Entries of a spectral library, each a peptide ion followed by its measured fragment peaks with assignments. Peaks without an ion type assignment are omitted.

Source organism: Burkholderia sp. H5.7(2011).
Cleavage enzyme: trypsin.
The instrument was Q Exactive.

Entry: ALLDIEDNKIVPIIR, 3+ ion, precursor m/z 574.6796
mass=157.134, height=100.0 "a2"
mass=175.119, height=18.9 "y1"
mass=185.129, height=46.1 "b2"
mass=199.180, height=7.3 "int. LL-CO"
mass=201.123, height=16.9 "int. LD-CO"
mass=227.176, height=2.1 "int. LL"
mass=229.119, height=17.0 "int. LD"
mass=249.673, height=6.0 "y4²⁺"
mass=271.176, height=2.0 "y2-NH3"
mass=288.203, height=2.7 "y2"
mass=342.202, height=6.4 "int. LLD"
mass=358.163, height=7.7 "int. DIE"
mass=413.241, height=2.0 "b4"
mass=476.820, height=7.0 "y8²⁺"
mass=481.313, height=3.4 "y4-NH3"
mass=487.213, height=1.7 "int. EDNK"
mass=498.340, height=77.1 "y4"
mass=534.333, height=2.1 "y9²⁺"
mass=589.851, height=4.9 "y10-H2O²⁺"
mass=590.344, height=3.5 "y10-NH3²⁺"
mass=597.409, height=37.5 "y5"
mass=598.854, height=9.6 "y10²⁺"
mass=655.397, height=17.9 "y11²⁺"
mass=704.396, height=5.7 "y12-NH3²⁺"
mass=710.495, height=38.1 "y6"
mass=712.911, height=29.8 "y12²⁺"
mass=760.937, height=5.8 "y13-NH3²⁺"
mass=769.455, height=35.5 "y13²⁺"
mass=838.584, height=9.2 "y7"
mass=952.633, height=11.6 "y8"
mass=1050.628, height=2.8 "y9-NH3"
mass=1067.666, height=10.8 "y9"
mass=1179.671, height=1.9 "y10-NH3"
mass=1196.692, height=9.1 "y10"
Reliability: 99%

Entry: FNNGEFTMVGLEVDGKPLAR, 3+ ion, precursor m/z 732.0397
mass=157.134, height=20.0 "int. LA-CO"
mass=171.114, height=6.3 "int. GL"
mass=175.120, height=22.9 "y1"
mass=185.129, height=15.6 "int. LA"
mass=229.094, height=6.2 "int. NN"
mass=233.096, height=10.2 "int. TM"
mass=234.125, height=10.7 "a2"
mass=245.093, height=17.6 "b2-NH3"
mass=262.120, height=38.4 "b2"
mass=300.156, height=10.5 "int. GLE"
mass=301.116, height=16.2 "int. NGE"
mass=428.257, height=5.6 "y8²⁺"
mass=456.295, height=50.7 "y4"
mass=492.780, height=6.2 "y9²⁺"
mass=577.832, height=34.2 "y11²⁺"
mass=627.369, height=30.6 "y12²⁺"
mass=641.412, height=57.4 "y6"
mass=692.888, height=19.5 "y13²⁺"
mass=743.407, height=26.5 "y14²⁺"
mass=756.440, height=59.9 "y7"
mass=816.934, height=30.5 "y15²⁺"
mass=855.506, height=40.9 "y8"
mass=909.973, height=15.1 "y17²⁺"
mass=966.992, height=12.6 "y18²⁺"
mass=984.549, height=49.0 "y9"
mass=1097.624, height=14.5 "y10"
mass=1154.655, height=100.0 "y11"
mass=1253.719, height=37.6 "y12"
mass=1384.760, height=10.0 "y13"
mass=1485.792, height=6.1 "y14"
Reliability: 99%